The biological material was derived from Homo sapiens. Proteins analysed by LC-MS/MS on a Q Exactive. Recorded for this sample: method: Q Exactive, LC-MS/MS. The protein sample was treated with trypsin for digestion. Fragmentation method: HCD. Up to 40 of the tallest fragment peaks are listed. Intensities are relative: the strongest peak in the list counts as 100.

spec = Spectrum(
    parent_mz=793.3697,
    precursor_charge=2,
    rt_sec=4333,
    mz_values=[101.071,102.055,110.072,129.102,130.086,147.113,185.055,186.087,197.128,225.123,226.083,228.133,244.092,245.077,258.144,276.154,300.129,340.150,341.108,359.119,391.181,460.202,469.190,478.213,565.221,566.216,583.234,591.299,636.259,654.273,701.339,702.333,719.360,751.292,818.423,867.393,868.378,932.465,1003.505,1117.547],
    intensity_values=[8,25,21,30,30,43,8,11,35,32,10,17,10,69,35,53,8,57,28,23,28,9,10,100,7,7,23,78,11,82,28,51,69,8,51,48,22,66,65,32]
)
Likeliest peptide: [Gln->pyro-Glu]-QLDENANVQLSDEK (99%)
Mods: cyclisation to pyroglutamate on the N-terminus | Elemental formula: C65H104N18O28 | Monoisotopic mass: 1584.7267 Da | Matched intensity: 92% | Bond coverage: 12 of 13 | Protein's organism: Homo sapiens | Residues the ladder does not order: Q1-L2
Annotated peaks: 147.113 y1 | 276.154 y2 | 391.181 y3 | 478.213 y4 | 591.299 y5 | 719.360 y6 | 818.423 y7 | 932.465 y8 | 1003.505 y9 | 1117.547 y10 | 225.123 b2 | 340.150 b3 | 469.190 b4 | 583.234 b5 | 654.273 b6 | 129.102 y1-H2O | 130.086 y1-NH3 | 258.144 y2-H2O | 460.202 y4-H2O | 701.339 y6-H2O | 702.333 y6-NH3 | 565.221 b5-H2O | 636.259 b6-H2O | 751.292 b7-NH3 | 197.128 a2 | 186.087 internal NA | 226.083 internal EN-H2O | 228.133 internal VQ | 244.092 internal EN | 245.077 internal DE | 300.129 internal NAN | 341.108 internal DEN-H2O | 359.119 internal DEN | 101.071 Q immonium | 102.055 E immonium